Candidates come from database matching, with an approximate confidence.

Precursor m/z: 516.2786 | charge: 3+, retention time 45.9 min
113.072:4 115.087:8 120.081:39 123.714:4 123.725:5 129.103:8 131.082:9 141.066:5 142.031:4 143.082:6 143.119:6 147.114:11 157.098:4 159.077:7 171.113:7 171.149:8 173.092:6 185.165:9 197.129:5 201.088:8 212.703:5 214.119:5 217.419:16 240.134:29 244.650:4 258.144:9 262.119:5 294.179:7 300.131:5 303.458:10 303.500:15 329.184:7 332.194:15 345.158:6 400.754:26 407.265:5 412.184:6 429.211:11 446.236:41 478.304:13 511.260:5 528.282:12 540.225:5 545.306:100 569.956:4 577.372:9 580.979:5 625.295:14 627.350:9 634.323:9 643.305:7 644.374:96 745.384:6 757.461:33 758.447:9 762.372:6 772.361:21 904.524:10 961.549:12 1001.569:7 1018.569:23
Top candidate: GTVAAEGGFLVVNGQK
Confidence: near certain
Modifications: none
Elemental formula: C68H111N19O22
Mass error: -0.7 ppm
Intensity explained: 73%
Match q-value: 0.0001
Residues whose order the peaks leave open: G1-T2, A5-E6, G14-Q15
Fragment matches:
113.072 4 n/a
115.087 8 int AA-CO
120.081 39 immonium F
123.714 4 n/a
123.725 5 n/a
129.103 8 y1-H2O
131.082 9 a2
141.066 5 b2-H2O
142.031 4 n/a
143.082 6 int AA
143.119 6 int VA-CO
147.114 11 y1
157.098 4 n/a
159.077 7 b2
171.113 7 int VA
171.149 8 n/a
173.092 6 int AE-CO
185.165 9 n/a
197.129 5 n/a
201.088 8 int AE
212.703 5 n/a
214.119 5 int VN
217.419 16 n/a
240.134 29 b3-H2O
244.650 4 n/a
258.144 9 b3
262.119 5 int GGF
294.179 7 n/a
300.131 5 int NGQ
303.458 10 n/a
303.500 15 n/a
329.184 7 b4
332.194 15 y3
345.158 6 n/a
400.754 26 n/a
407.265 5 n/a
412.184 6 n/a
429.211 11 y4-NH3
446.236 41 y4
478.304 13 n/a
511.260 5 b6-H2O
528.282 12 y5-NH3
540.225 5 n/a
545.306 100 y5
569.956 4 n/a
577.372 9 n/a
580.979 5 n/a
625.295 14 b8-H2O
627.350 9 y6-NH3
634.323 9 n/a
643.305 7 b8
644.374 96 y6
745.384 6 n/a
757.461 33 y7
758.447 9 n/a
762.372 6 n/a
772.361 21 b9-H2O
904.524 10 y8
961.549 12 y9
1001.569 7 n/a
1018.569 23 y10

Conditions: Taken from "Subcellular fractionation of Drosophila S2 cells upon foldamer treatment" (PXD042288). The sample is from Drosophila melanogaster. Recorded for this sample: material: cultured cells; medium: Schneider's Drosophila medium; time: 48 h. The protein sample was treated with trypsin for digestion. Instrument = Q Exactive HF; fragmentation = HCD.